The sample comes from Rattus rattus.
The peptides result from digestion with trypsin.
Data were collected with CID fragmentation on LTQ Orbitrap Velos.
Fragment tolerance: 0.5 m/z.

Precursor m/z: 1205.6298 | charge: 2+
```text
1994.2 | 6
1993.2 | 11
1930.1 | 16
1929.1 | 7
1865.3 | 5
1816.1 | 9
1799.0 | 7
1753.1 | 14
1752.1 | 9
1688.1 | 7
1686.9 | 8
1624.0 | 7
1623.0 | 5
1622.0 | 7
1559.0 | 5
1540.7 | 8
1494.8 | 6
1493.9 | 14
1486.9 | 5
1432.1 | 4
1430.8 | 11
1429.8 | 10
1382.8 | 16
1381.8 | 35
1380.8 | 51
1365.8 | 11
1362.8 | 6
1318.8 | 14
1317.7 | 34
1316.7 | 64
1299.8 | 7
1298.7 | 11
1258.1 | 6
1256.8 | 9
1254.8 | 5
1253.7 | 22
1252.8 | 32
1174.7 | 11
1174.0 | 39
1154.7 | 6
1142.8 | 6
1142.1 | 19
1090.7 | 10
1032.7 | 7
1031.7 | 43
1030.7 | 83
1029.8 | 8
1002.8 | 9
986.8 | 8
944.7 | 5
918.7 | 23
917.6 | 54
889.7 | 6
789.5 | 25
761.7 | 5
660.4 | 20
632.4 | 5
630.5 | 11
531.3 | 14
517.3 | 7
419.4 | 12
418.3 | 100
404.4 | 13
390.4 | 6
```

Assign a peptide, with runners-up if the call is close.
(+304.21)-LLEEQLPEM(+15.99)M(+15.99)TELLASAR
Reliability: firm, 99%

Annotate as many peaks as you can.
| m/z | ion |
|---|---|
| 390.4 | a1 |
| 404.4 | y4 |
| 418.3 | b1 |
| 419.4 | b1 iso1 |
| 517.3 | y5 |
| 531.3 | b2 |
| 630.5 | y6 |
| 632.4 | a3 |
| 660.4 | b3 |
| 761.7 | a4 |
| 789.5 | b4 |
| 889.7 | a5 |
| 917.6 | b5 |
| 918.7 | b5 iso1 |
| 1002.8 | a6 |
| 1030.7 | b6 |
| 1031.7 | b6 iso1 |
| 1154.7 | y10 |
| 1256.8 | b8 |
| 1362.8 | y12-H2O |
| 1380.8 | y12 |
| 1381.8 | y12 iso1 |
| 1493.9 | y13 |
| 1494.8 | y13 iso1 |
| 1622.0 | y14 |
| 1623.0 | y14 iso1 |
| 1624.0 | a11 |
| 1993.2 | y17 |
| 1994.2 | y17 iso1 |

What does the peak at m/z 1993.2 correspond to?
The ion y17 accounts for m/z 1993.2: the last 17 residues (LEEQLPEMMTELLASAR), charge 1+.

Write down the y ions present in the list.
y4, y5, y6, y10, y12, y13, y14 and y17.

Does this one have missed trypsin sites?
Count: 0.